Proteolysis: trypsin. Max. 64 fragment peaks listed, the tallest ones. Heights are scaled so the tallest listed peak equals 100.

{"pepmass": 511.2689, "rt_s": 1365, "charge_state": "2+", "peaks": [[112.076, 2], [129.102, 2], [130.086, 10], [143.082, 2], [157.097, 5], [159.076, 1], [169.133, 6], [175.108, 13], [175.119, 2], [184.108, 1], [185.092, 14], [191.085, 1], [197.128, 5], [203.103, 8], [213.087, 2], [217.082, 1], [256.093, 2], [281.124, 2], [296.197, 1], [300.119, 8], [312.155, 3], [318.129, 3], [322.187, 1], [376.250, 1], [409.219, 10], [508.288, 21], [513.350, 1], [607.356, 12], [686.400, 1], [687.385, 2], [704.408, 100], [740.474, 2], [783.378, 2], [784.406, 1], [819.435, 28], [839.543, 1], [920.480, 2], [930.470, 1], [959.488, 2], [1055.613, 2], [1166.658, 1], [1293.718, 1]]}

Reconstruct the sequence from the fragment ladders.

Precursor m/z = 511.2689, charge = 2+, neutral mass = 1020.523 Da.

The y series goes from the C-terminus, and its starting value is water plus a proton (19.018):
y1 175.119: +156.101 = R
y2 322.187: +147.068 = F
y3 409.219: +87.032 = S
y4 508.288: +99.069 = V
y5 607.356: +99.068 = V
y6 704.408: +97.052 = P
y7 819.435: +115.027 = D
y8 920.480: +101.045 = T
Delta mass, final y ion to intact peptide (MH+): 101.05 = T

The b ladder begins at 1.007 (a proton) and is read from the N-terminus:
b2 203.103: +202.096 = a gap consistent with A + M, or T + T
b3 318.129: +115.026 = D

We match the spectrum to TTDPVVSFR, calculated mass 1020.524 Da.

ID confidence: 0.99
Peak annotations:
704.41,y6
819.44,y7
508.29,y4
185.09,b2-H2O
175.11,a2
607.36,y5
409.22,y3
203.10,b2
300.12,b3-H2O
169.13,int. PV-CO
197.13,int. PV
312.16,int. DPV
318.13,b3
687.39,y6-NH3
920.48,y8
175.12,y1
213.09,int. DP
217.08,int. TD
296.20,int. PVV
322.19,y2
686.40,y6-H2O